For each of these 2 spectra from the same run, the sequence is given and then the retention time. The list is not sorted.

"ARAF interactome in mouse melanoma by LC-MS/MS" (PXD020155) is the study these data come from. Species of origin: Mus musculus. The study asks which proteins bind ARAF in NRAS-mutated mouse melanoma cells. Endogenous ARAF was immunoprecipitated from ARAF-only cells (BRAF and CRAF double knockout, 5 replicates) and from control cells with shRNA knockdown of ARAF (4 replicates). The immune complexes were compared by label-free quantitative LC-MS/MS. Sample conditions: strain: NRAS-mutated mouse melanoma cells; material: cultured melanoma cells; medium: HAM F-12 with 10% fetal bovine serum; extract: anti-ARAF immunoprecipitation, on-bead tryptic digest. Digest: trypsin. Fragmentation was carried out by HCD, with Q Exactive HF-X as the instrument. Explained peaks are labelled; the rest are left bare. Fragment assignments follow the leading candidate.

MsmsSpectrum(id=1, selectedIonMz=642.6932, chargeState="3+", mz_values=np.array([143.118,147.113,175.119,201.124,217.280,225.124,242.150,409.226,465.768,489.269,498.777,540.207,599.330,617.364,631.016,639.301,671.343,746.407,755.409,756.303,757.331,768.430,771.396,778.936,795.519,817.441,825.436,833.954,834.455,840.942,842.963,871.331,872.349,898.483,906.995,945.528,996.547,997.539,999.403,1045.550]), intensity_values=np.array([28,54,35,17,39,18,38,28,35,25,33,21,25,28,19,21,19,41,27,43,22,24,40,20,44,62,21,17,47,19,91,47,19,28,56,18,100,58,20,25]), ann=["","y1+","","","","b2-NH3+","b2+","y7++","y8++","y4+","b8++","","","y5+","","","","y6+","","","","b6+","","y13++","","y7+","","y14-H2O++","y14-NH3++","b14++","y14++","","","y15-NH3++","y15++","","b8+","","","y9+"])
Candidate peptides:
* IQQERLLDIAEKENVK (99%)
RT: 47.2 min

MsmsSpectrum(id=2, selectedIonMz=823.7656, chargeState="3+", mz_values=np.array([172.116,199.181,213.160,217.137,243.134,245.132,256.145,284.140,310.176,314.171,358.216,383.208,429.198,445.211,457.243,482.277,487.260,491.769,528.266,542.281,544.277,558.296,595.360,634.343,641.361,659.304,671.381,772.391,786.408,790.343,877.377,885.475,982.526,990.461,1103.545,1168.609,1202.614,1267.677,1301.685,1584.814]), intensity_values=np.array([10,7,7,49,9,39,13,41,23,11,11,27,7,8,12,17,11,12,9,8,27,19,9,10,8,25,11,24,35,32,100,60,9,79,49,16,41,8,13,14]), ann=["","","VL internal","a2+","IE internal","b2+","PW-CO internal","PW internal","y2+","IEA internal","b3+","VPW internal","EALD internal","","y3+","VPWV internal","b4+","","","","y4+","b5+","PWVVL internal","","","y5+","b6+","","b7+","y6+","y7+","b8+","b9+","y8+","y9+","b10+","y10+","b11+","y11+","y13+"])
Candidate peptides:
* MIIEALDVPWVVLLSMDSFYK (99%)
RT: 106.2 min